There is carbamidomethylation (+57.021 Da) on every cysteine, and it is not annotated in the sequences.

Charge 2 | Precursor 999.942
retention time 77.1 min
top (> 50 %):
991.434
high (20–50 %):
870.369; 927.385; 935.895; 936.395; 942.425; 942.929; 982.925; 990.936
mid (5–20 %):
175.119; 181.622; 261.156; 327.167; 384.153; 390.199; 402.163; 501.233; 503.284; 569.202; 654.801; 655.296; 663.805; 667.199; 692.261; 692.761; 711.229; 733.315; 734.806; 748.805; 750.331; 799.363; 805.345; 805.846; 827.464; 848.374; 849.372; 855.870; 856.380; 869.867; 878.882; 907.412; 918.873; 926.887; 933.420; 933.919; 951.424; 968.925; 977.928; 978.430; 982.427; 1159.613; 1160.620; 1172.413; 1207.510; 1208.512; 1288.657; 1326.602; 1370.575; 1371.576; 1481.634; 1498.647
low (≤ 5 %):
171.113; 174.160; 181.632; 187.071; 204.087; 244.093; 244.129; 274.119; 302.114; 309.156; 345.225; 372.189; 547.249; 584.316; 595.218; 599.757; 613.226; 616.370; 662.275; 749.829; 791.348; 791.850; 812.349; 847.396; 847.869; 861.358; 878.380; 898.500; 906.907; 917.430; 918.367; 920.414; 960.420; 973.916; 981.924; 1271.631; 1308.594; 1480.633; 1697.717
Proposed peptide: DATNVGDEGGFAPNILENK with a calcium ion in place of two protons (+37.947 Da) (unlocalised)
Confidence: probable
Alternative assignments: n/a
Labelled peaks: 261.156 y2; 390.199 y3; 503.284 y4; 616.370 y5; 827.464 y7; 898.500 y8; 1159.613 y11; 1288.657 y12; 1498.647 y14; 749.829 y14^2+; 799.363 y15^2+; 856.380 y16^2+; 906.907 y17^2+; 942.425 y18^2+; 187.071 b2; 402.163 b4; 501.233 b5; 711.229 b7; 1172.413 b12; 244.129 y2-NH3; 372.189 y3-H2O; 1271.631 y12-NH3; 1480.633 y14-H2O; 1481.634 y14-NH3; 847.869 y16-NH3^2+; 933.420 y18-H2O^2+; 933.919 y18-NH3^2+; 384.153 b4-H2O; 990.936 precursor-H2O^2+; 991.434 precursor-NH3^2+; 244.093 EGG internal; 750.331 y14^2+ isotope; 848.374 y16-NH3^2+ isotope; 907.412 y17^2+ isotope; 942.929 y18^2+ isotope; 1160.620 y11 isotope

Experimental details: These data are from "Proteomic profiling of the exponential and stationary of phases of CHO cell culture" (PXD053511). The biological material was derived from Cricetulus griseus. Sample conditions: strain: CHO-K1GS (non-antibody producing); material: cell pellet; medium: CD FortiCHO with 4 mM L-glutamine; treatment: cycloheximide before harvest; dose: 100 µg/ml for 5 min; time: 96 h (exponential phase). Peptides were produced with trypsin as the protease. The fragmentation method was HCD, and the measurements were made on Orbitrap Eclipse.